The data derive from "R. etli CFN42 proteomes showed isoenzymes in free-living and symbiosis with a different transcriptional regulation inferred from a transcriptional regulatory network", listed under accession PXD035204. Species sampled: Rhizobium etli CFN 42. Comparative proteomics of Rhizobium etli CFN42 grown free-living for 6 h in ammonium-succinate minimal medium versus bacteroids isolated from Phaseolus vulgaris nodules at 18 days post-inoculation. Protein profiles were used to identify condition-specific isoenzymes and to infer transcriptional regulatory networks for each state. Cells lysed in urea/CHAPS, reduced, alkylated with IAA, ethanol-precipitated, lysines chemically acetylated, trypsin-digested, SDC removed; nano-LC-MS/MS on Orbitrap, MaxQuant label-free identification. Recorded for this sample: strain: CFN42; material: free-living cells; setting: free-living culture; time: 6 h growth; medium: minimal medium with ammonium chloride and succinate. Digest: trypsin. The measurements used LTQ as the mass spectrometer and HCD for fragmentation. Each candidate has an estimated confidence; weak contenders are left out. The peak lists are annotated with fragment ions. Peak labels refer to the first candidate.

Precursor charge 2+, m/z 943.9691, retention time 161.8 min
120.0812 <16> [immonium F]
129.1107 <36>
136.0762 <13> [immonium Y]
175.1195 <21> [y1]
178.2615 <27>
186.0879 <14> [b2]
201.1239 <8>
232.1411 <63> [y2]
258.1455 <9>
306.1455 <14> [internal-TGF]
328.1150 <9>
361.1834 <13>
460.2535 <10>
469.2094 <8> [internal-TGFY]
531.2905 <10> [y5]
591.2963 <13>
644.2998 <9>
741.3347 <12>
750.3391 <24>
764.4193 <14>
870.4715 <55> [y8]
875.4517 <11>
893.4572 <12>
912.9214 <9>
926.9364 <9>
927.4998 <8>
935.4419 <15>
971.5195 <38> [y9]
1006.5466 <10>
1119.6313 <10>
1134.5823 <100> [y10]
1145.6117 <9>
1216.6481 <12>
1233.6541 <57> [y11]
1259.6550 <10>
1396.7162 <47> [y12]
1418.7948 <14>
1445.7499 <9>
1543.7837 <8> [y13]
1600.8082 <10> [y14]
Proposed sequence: GQTGFYVYTPLELADGR
Conf.: very strong
Calculated mass: 1885.9210 Da
Explained intensity: 60%
Source protein: SURF1-like protein (RHE_CH00960, Q2KBL5)
Residues: 83-99